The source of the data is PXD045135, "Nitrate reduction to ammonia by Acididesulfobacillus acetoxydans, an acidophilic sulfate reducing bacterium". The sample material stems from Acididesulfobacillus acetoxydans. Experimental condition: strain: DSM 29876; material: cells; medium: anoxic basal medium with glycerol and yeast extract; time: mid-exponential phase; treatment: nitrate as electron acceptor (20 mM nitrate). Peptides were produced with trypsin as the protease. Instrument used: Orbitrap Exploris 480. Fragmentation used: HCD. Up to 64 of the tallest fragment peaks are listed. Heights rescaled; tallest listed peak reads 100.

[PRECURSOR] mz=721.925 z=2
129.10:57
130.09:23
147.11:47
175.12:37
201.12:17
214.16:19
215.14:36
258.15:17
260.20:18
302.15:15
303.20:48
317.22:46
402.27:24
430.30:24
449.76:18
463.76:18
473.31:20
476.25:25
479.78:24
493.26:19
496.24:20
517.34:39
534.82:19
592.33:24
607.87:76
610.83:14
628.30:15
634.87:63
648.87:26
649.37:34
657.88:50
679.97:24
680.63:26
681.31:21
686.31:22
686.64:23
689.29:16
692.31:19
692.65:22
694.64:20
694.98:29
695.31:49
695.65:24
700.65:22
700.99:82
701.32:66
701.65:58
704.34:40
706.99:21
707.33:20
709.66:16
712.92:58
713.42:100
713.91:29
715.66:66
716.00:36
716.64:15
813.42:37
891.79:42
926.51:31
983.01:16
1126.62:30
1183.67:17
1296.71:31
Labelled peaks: y1 +K (147.11) | y2 +L (260.20) | y3 +G (317.22) | y4 +L (430.30) | y5 +S (517.34) | y11^2 (607.87) | b7 (813.42) | b8 +I (926.51) | b8^2 (463.76) | b10 +SL (1126.62) | b11^2 +G (592.33) | b12 +L (1296.71) | b12^2 (648.87) | y1-H2O (129.10) | y1-NH3 (130.09) | a2 (201.12) | p-H2O^2 (712.92) | p-NH3^2 (713.42) | int SLG (258.15) | b12^2 M+1 (649.37)
Rank 1: IDRENGKISLGLK
Confidence in the match: 99%
Calculated monoisotopic mass: 1441.8253 Da; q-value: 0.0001; Taxon: Acididesulfobacillus acetoxydans